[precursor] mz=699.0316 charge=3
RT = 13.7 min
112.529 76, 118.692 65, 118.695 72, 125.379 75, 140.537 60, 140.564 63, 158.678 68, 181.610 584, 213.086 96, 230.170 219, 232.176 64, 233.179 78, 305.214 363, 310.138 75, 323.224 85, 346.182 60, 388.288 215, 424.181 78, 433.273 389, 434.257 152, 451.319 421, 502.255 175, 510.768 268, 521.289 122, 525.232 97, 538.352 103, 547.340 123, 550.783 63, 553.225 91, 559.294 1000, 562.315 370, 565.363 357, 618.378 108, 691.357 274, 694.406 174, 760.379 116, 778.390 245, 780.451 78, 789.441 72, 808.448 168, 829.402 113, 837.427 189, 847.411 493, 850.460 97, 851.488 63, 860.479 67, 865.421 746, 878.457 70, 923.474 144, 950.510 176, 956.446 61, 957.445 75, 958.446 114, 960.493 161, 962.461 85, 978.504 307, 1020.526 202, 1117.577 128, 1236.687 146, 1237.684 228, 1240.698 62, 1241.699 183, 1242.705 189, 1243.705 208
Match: [TMTpro]-QEESSLPPDNENK[TMTpro] - high, 99%
PTMs: a TMTpro tag on the N-terminus and a TMTpro tag on K13 | Theoretical neutral mass: 2094.0726 Da | Matched intensity: 62% | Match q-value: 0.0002 | Protein's organism: Homo sapiens | Stretches of unproven order: none
Peaks accounted for:
559.294 → y7(2+)
865.421 → b5
847.411 → b5-H2O
451.319 → y1
433.273 → b1
562.315 → b2
305.214 → cleaved tag
565.363 → y2
978.504 → b6
691.357 → b3
510.768 → y6(2+)
778.390 → b4
1020.526 → y6
837.427 → a5
950.510 → a6
502.255 → y6-NH3(2+)
694.406 → y3
808.448 → y4
960.493 → b6-H2O
923.474 → y5
1117.577 → y7
760.379 → b4-H2O
213.086 → internal PD
553.225 → internal PPDNE
424.181 → internal PPDN
310.138 → internal PPD
550.783 → y7-NH3(2+)

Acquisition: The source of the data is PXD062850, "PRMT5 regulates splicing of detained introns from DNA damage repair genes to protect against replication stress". Species sampled: Homo sapiens. Experimental condition: material: Merkel cell carcinoma cells. Protease: trypsin. Spectra were acquired by HCD fragmentation; the instrument was Orbitrap Eclipse.